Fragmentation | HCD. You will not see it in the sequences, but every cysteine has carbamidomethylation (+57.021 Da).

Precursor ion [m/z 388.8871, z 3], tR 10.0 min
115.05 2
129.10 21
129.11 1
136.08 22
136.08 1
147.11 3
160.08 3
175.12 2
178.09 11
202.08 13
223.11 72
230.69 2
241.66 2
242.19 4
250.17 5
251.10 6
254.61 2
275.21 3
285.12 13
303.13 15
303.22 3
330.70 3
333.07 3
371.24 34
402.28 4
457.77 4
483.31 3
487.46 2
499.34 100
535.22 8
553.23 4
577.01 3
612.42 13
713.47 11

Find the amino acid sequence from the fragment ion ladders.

Precursor at m/z 388.8871 and 3+, hence neutral mass 1163.639 Da.

Take water plus a proton (19.018) as the start and read the y series from the C-terminus:
y1 147.11: +128.09 = K
y2 303.22: +156.11 = R
y3 402.28: +99.06 = V
y4 499.34: +97.06 = P
y5 612.42: +113.08 = L/I
y6 713.47: +101.05 = T
Mass difference, last y ion to MH+: 451.18 = a stretch that the mass alone does not identify

b-ion ladder, read starting at the N-terminus, from a single proton (1.007):
b2 251.10: +250.09 = a gap consistent with S + Y
b(n) 553.23: +302.13 = a stretch that the mass alone does not identify

The complement of y 713.47 lies 201.08 from b 251.10: a gap consistent with N + S

The steps fix {250.09}{201.08}TLPVRK, where a mass stands for residues that they leave open. Read L as L or I.

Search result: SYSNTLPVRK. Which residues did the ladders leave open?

SY weighs 250.095, for the gap of 250.09.
SN weighs 201.075, for the gap of 201.08.
The whole peptide comes to 1163.630 Da, against 1163.639 measured.

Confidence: high, 99%
What each peak is: 129.10 [y1-H2O]; 136.08 [Y immonium]; 147.11 [y1]; 202.08 [internal SN]; 223.11 [a2]; 241.66 [y4-NH3²⁺]; 250.17 [y4²⁺]; 251.10 [b2]; 285.12 [internal SNT-H2O]; 303.13 [internal SNT]; 303.22 [y2]; 402.28 [y3]; 457.77 [y8²⁺]; 499.34 [y4]; 535.22 [b5-H2O]; 553.23 [b5]; 612.42 [y5]; 713.47 [y6]